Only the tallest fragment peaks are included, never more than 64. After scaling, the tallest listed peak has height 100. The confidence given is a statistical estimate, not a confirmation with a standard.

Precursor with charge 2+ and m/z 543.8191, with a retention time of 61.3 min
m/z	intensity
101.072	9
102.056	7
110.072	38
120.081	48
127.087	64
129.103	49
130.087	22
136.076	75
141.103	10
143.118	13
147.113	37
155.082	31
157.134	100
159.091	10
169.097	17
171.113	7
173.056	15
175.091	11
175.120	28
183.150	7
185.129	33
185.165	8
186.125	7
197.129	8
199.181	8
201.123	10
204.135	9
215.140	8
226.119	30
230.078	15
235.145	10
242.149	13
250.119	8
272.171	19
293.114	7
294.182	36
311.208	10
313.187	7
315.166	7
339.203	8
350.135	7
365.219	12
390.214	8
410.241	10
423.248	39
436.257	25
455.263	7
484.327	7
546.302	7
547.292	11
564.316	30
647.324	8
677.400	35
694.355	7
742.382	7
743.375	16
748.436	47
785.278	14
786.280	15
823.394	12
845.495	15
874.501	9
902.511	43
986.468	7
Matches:
1. ALGPALQAAFK [0.99]
Modifications: none; Calculated monoisotopic mass: 1085.6233 Da; Mass error: +0.3 ppm; Matched intensity: 64%; Bond coverage: 9 of 10; Precursor neutral mass: 1085.624 Da; Order not fixed by the main ion series: A1-L2
Marked peaks: 147.113: y1, 294.182: y2, 365.219: y3, 436.257: y4, 564.316: y5, 677.400: y6, 748.436: y7, 845.495: y8, 423.248: y8^2, 902.511: y9, 185.129: b2, 242.149: b3, 339.203: b4, 410.241: b5, 129.103: y1-H2O, 130.087: y1-NH3, 547.292: y5-NH3, 157.134: a2, 311.208: a4, 127.087: GP-CO internal, 141.103: PA-CO internal, 143.118: LG-CO internal, 155.082: GP internal, 169.097: PA internal, 171.113: LG internal, 226.119: GPA internal, 313.187: ALQ internal, 101.072: Q immonium, 120.081: F immonium

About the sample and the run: Species: Homo sapiens. Experimental condition: material: kidney tissue; method: LC-MS/MS, Q Exactive HF. How were the ions fragmented? By HCD.